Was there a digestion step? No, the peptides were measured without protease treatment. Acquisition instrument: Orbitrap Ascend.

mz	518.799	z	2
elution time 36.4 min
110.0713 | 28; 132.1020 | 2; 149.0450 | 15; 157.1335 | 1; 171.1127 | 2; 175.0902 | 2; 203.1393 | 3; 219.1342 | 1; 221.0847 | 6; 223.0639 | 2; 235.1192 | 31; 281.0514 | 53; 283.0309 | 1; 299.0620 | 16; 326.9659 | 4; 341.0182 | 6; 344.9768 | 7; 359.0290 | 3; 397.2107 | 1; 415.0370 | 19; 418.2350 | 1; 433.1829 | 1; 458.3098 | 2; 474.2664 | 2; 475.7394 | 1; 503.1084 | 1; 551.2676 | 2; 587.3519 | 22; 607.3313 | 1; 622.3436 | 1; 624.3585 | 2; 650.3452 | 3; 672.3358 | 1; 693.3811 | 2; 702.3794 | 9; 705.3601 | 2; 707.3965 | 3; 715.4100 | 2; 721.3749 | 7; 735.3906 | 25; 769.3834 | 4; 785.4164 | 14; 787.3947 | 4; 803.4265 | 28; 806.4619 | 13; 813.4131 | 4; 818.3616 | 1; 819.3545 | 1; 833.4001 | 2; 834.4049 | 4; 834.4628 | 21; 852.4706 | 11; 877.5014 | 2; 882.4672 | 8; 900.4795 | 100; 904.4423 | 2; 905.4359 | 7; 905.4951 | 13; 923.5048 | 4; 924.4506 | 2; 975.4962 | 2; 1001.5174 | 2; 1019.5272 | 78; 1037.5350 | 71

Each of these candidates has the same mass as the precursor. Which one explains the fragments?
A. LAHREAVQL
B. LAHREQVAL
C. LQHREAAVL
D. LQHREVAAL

Option B, LAHREQVAL.

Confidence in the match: almost certain, 99%
Assignments: {"y(1)+": 132.10, "y(2)+": 203.14, "y(6)+": 715.41, "y(7)+": 852.47, "y(8)+": 923.50, "b(5)+": 607.33, "b(6)+": 735.39, "b(7)+": 834.46, "b(8)+": 905.50, "a(2)+": 157.13, "a(6)+": 707.40, "a(7)+": 806.46, "a(8)+": 877.50, "imm. H": 110.07}
Likely interfering peptide: HPTDERVAL (2+, m/z 519.27): b(2)+ 235.12, y(4)+ 458.31, y(5)+ 587.35, y(6)+ 702.38, y(7)+ 803.43, y(8)+ 900.48